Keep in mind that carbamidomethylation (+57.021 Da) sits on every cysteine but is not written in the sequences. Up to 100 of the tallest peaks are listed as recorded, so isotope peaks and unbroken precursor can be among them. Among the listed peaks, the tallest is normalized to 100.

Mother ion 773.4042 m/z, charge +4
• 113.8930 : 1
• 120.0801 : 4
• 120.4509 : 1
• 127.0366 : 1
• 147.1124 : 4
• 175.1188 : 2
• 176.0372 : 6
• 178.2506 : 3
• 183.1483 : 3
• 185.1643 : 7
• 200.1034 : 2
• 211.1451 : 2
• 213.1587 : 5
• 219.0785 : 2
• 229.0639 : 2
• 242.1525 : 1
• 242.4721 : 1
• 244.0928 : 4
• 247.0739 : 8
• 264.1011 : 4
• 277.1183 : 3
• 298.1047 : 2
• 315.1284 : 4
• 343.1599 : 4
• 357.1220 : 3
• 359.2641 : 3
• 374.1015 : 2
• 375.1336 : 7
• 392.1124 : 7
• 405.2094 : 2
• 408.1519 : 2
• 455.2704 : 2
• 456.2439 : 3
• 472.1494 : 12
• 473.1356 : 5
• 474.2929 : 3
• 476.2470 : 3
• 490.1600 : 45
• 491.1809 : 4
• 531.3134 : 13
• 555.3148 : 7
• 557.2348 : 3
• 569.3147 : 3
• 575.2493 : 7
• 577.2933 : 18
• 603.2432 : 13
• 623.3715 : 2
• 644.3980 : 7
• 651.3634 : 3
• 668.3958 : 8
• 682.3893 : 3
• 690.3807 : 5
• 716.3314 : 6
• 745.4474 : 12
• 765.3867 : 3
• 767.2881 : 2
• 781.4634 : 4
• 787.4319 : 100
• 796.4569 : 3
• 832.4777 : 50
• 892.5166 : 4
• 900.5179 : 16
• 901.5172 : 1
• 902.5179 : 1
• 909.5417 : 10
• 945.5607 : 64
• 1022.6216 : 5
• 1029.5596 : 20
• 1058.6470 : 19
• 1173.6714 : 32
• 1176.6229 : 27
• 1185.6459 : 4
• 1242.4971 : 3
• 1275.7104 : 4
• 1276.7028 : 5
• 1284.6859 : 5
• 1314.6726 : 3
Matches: {"VILNDILQISSEVDEM[Oxidation]VFELPITATER": 0.98}
Formula: C136H224N32O47S; Calculated mass: 3089.5842 Da; Mass error: +1.1 ppm; Matched intensity: 41%; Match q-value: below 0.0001
Assignments:
120.0801: imm. F
175.1188: y1
185.1643: a2
213.1587: b2
343.1599: int(LND)
374.1015: int(DEM[Oxidation]-H2O)
392.1124: int(DEM[Oxidation])
405.2094: y3
456.2439: int(ILND)
476.2470: y4
491.1809: int(VDEM[Oxidation])
555.3148: b5
577.2933: y5
651.3634: b6-NH3
668.3958: b6
690.3807: y6
787.4319: y7
892.5166: b8-NH3
900.5179: y8
901.5172: y8 M+1
909.5417: b8
1022.6216: b9
1029.5596: y9
1176.6229: y10
1275.7104: y11
1276.7028: y11 M+1

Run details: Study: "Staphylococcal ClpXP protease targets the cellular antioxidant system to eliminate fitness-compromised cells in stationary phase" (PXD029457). Sample: Staphylococcus aureus. Digestion was done with trypsin. Acquired on Orbitrap Fusion Lumos.